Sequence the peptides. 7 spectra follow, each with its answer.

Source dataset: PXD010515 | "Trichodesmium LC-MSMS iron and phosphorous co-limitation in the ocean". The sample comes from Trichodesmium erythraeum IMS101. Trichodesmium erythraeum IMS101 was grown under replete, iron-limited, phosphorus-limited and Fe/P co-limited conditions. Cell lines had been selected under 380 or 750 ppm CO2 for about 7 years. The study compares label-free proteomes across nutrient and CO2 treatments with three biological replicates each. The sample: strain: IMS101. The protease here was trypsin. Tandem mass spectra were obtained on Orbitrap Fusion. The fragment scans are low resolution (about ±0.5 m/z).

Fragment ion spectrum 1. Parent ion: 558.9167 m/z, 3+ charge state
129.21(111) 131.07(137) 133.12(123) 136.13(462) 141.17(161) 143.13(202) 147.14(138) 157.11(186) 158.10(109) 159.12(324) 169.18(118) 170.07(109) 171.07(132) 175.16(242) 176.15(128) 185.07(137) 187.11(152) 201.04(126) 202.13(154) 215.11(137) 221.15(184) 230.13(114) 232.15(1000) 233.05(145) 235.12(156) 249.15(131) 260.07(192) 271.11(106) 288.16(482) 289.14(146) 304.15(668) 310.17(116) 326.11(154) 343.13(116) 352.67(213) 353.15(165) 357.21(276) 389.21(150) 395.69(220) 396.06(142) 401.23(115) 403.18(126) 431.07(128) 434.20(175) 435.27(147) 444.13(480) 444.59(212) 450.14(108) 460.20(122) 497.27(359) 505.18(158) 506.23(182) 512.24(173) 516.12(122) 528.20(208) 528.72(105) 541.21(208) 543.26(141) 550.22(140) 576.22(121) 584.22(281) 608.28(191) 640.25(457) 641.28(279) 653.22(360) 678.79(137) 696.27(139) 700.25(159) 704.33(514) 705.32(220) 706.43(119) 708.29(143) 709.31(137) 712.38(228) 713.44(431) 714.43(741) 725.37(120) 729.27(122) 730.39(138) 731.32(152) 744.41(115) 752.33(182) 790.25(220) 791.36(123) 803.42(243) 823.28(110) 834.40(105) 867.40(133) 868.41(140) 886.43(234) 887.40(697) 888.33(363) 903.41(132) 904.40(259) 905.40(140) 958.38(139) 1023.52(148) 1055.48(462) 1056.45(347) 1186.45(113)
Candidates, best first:
1. C[Carbamidomethyl]VQTMPAPHFSDER: 99%
Peak identities:
* 232.15 = a2
* 887.40 = y7
* 304.15 = y2
* 444.13 = y7 2+
* 1055.48 = y9
* 888.33 = y7 isotope
* 653.22 = y5
* 1056.45 = y9 isotope
* 175.16 = y1
* 790.25 = y6
* 528.20 = y9 2+
* 260.07 = b2
* 157.11 = y1-H2O
* 506.23 = y4
* 700.25 = b6-NH3
* 708.29 = y12 2+
* 958.38 = y8
* 867.40 = b8-H2O
* 791.36 = y6 isotope
* 1186.45 = y10

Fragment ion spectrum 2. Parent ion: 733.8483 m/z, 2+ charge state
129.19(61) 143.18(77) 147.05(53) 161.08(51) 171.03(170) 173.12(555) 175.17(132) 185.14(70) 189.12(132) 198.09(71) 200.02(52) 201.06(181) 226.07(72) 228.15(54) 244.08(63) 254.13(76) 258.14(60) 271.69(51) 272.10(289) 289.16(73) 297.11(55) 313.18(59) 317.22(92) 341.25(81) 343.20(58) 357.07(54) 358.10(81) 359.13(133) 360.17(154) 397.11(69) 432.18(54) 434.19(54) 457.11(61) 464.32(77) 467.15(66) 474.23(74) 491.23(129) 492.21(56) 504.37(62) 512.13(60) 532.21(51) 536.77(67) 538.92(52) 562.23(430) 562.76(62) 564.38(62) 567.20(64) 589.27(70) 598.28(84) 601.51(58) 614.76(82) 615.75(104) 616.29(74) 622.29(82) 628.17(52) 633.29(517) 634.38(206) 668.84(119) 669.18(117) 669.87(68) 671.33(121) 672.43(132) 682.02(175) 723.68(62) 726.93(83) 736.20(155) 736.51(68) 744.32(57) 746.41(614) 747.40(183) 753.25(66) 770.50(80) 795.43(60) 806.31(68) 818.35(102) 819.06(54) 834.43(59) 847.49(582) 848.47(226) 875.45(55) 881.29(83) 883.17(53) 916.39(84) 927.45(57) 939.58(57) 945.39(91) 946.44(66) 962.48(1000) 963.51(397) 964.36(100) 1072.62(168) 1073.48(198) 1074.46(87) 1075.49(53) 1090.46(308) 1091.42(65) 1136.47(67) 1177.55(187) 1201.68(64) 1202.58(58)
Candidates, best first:
1. STTSQN[Deamidated]TLAAMANR: 95%
Peak identities:
* 962.48 = y9
* 746.41 = y7
* 847.49 = y8
* 633.29 = y6
* 562.23 = y5
* 963.51 = y9 isotope
* 1090.46 = y10
* 272.10 = b3-H2O or y2-NH3
* 848.47 = y8 isotope
* 634.38 = y6 isotope
* 1073.48 = y10-NH3
* 1177.55 = y11
* 747.40 = y7 isotope
* 171.03 = b2-H2O
* 360.17 = y3
* 359.13 = b4-H2O
* 175.17 = y1
* 189.12 = b2
* 491.23 = y4
* 945.39 = y9-NH3
* 1074.46 = y10-NH3 isotope
* 616.29 = y6-NH3
* 474.23 = y4-NH3
* 289.16 = y2
* 589.27 = y11 2+
* 946.44 = y9-NH3 isotope
* 1091.42 = y10 isotope
* 834.43 = b8
* 343.20 = y3-NH3
* 492.21 = y4 isotope
* 161.08 = a2

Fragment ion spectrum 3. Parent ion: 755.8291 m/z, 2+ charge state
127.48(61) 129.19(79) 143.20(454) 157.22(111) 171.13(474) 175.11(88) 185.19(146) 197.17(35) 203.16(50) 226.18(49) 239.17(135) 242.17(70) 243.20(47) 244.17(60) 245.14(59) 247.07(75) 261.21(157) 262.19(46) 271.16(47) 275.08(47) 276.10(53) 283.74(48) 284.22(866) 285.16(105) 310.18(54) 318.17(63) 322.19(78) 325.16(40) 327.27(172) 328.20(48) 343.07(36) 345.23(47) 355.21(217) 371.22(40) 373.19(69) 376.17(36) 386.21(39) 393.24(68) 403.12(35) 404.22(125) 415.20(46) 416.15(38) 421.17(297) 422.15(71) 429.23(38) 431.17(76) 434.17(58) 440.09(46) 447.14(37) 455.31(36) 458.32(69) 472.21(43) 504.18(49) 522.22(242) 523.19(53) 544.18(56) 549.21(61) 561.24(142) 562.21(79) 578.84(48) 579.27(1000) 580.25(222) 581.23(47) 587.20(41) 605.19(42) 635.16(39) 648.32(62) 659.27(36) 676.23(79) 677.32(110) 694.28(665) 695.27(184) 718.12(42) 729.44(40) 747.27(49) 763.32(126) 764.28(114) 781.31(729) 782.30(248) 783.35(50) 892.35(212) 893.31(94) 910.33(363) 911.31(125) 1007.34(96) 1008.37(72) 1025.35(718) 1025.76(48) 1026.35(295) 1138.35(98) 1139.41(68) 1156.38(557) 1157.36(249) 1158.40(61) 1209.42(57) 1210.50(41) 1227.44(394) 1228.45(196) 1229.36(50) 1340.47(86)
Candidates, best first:
1. GILAMDESN[Deamidated]GTC[Carbamidomethyl]NK: 98%
Peak identities:
* 579.27 = y5
* 284.22 = b3
* 781.31 = y7
* 1025.35 = y9
* 694.28 = y6
* 1156.38 = y10
* 171.13 = b2
* 143.20 = a2
* 1227.44 = y11
* 910.33 = y8
* 421.17 = y3
* 1157.36 = y10 isotope
* 782.30 = y7 isotope
* 522.22 = y4
* 580.25 = y5 isotope
* 355.21 = b4
* 892.35 = y8-H2O
* 1228.45 = y11 isotope
* 695.27 = y6 isotope
* 327.27 = a4
* 261.21 = y2
* 561.24 = y5-H2O
* 763.32 = y7-H2O
* 404.22 = y3-NH3
* 911.31 = y8 isotope
* 677.32 = y6-NH3
* 1138.35 = y10-H2O
* 1007.34 = y9-H2O
* 1340.47 = y12
* 676.23 = y6-H2O
* 422.15 = y3 isotope
* 458.32 = a5
* 244.17 = y2-NH3
* 1209.42 = y11-H2O
* 523.19 = y4 isotope
* 578.84 = y10 2+
* 403.12 = y3-H2O

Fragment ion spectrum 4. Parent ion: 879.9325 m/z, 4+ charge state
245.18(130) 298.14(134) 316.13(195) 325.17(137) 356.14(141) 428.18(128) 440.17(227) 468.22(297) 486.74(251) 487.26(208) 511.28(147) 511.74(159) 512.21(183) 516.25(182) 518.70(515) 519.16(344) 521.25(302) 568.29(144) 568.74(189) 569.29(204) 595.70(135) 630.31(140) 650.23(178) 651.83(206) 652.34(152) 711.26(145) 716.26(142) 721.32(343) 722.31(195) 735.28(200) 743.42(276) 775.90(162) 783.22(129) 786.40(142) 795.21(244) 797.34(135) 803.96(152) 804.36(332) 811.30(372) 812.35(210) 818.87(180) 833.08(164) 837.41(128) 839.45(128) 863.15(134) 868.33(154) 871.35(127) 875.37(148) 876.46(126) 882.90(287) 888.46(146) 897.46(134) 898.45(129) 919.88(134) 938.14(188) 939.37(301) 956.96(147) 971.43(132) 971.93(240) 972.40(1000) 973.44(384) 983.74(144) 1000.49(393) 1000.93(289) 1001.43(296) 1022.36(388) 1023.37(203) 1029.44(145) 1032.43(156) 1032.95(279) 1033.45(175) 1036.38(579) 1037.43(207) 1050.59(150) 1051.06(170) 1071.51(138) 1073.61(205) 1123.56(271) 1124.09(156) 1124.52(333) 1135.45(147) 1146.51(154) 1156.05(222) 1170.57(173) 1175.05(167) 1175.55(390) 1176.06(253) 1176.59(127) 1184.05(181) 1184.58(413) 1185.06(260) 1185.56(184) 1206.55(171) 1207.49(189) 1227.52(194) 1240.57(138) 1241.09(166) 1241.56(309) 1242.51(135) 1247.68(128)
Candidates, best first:
1. GC[Carbamidomethyl]LHPDMPNLAFVGFVRPTIGSIPAM[Oxidation]AEMQSR as its M+1 isotope: 90%
Peak identities:
* 1036.38 = y9
* 518.70 = y9 2+
* 1184.58 = b22 2+
* 1022.36 = b9
* 811.30 = b7
* 721.32 = y6
* 521.25 = y4
* 939.37 = y8
* 468.22 = b4
* 440.17 = a4
* 812.35 = b7 isotope
* 1037.43 = y9 isotope
* 1023.37 = b9 isotope
* 722.31 = y6 isotope
* 650.23 = y5
* 1206.55 = b11
* 511.74 = b9 2+
* 1032.43 = y19 2+
* 868.33 = y7
* 1135.45 = b10
* 568.29 = b10 2+
* 1240.57 = b23 2+
* 1247.68 = y23 2+

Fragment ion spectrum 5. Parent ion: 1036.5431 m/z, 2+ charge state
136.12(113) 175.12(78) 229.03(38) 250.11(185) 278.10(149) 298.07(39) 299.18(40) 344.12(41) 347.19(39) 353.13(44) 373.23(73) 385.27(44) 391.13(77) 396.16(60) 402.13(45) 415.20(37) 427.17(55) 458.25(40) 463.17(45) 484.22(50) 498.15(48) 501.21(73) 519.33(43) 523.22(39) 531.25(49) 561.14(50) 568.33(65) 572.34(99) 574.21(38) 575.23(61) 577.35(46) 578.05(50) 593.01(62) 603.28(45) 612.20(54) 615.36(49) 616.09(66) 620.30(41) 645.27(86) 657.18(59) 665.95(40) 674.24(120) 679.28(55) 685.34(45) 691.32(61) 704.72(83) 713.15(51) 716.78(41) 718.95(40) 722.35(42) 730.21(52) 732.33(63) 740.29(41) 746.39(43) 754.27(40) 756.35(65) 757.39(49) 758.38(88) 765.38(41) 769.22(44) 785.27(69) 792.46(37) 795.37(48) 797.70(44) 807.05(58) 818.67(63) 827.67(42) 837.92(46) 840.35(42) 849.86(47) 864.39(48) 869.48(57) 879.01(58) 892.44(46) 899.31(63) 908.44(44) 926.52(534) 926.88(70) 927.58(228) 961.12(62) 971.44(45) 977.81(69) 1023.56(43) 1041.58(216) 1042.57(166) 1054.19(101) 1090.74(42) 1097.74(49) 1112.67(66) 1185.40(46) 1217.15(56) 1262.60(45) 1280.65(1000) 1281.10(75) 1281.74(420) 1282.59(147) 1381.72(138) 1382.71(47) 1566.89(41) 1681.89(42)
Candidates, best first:
1. NYIDNATPAAN[Deamidated]GIAIANLVR: 98%
Peak identities:
* 1280.65 = y13
* 926.52 = y9
* 1041.58 = y10
* 250.11 = a2
* 1042.57 = y10 isotope
* 278.10 = b2
* 1381.72 = y14
* 674.24 = b6-NH3
* 136.12 = imm. Y
* 572.34 = y5
* 175.12 = y1
* 391.13 = b3
* 373.23 = b3-H2O
* 501.21 = y4
* 1112.67 = y11
* 756.35 = y7
* 691.32 = b6
* 869.48 = y8
* 484.22 = y4-NH3
* 1382.71 = y14 isotope
* 1185.40 = b12-H2O
* 685.34 = y6
* 603.28 = b5-NH3
* 1023.56 = y10-H2O
* 1681.89 = y17
* 620.30 = b5
* 1566.89 = y16
* 792.46 = b7

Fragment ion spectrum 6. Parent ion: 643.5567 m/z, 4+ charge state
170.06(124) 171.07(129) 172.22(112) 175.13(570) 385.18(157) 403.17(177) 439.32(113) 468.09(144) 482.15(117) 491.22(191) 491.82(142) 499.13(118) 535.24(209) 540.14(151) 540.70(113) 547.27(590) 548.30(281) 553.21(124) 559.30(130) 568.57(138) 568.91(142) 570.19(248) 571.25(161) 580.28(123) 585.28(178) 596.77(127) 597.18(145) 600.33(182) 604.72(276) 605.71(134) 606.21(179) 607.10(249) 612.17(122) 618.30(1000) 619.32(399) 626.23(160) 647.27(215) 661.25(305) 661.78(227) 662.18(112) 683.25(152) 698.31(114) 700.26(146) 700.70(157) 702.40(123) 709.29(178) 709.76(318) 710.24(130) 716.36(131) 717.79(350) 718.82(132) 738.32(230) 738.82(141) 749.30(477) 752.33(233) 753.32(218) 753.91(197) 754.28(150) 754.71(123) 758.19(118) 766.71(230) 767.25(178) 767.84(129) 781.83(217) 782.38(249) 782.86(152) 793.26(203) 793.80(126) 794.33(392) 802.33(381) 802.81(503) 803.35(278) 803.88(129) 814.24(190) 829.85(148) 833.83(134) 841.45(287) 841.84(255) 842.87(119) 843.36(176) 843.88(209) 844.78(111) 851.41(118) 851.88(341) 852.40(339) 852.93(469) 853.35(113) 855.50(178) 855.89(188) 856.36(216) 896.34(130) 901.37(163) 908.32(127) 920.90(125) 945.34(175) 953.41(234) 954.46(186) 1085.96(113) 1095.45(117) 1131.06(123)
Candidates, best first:
1. IPTADNASVVADEILAGFMAGSIDR with a calcium ion in place of two protons (+37.947 Da) (unlocalised): 90%
Peak identities:
* 618.30 = y6
* 547.27 = y5
* 175.13 = y1
* 802.81 = y15 2+
* 749.30 = y7
* 619.32 = y6 isotope
* 717.79 = b14 2+
* 851.88 = y16 2+
* 709.76 = y13 2+
* 661.25 = b13 2+
* 841.45 = a9
* 548.30 = y5 isotope
* 953.41 = y9
* 752.33 = b8-H2O
* 600.33 = y6-H2O
* 403.17 = y3
* 901.37 = y17 2+
* 385.18 = y3-H2O
* 683.25 = b7
* 896.34 = y8
* 851.41 = b9-H2O

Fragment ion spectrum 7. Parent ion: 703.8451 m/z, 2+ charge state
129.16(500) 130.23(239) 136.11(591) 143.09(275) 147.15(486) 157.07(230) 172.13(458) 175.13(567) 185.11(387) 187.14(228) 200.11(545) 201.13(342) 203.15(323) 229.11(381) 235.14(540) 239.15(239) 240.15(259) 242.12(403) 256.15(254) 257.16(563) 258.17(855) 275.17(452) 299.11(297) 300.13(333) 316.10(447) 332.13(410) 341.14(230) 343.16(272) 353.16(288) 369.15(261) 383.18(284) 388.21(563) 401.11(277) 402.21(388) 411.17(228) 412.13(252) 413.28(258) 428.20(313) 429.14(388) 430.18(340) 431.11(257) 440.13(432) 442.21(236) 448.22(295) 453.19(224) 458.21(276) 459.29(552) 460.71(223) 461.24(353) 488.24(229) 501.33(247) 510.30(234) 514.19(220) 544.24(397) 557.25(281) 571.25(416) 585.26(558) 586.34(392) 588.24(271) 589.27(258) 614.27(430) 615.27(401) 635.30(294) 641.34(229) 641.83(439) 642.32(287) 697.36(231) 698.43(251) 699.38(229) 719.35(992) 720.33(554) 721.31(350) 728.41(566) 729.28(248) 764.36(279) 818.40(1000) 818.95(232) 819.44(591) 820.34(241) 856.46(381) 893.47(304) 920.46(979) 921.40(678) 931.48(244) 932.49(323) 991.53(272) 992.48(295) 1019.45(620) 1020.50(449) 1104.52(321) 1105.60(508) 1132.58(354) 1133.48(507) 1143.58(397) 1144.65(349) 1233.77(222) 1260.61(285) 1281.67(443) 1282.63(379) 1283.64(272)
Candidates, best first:
1. DSN[Deamidated]GTLVMEALQK: 85%
Peak identities:
* 818.40 = y7
* 719.35 = y6
* 1019.45 = b10
* 175.13 = a2
* 388.21 = y3
* 257.16 = y2-H2O
* 720.33 = y6 isotope
* 459.29 = y4
* 147.15 = y1
* 275.17 = y2
* 1020.50 = b10 isotope
* 1132.58 = b11
* 300.13 = b3-H2O
* 203.15 = b2
* 448.22 = a5
* 1260.61 = b12
* 458.21 = b5-H2O
* 588.24 = y5
* 931.48 = y8
* 442.21 = y4-NH3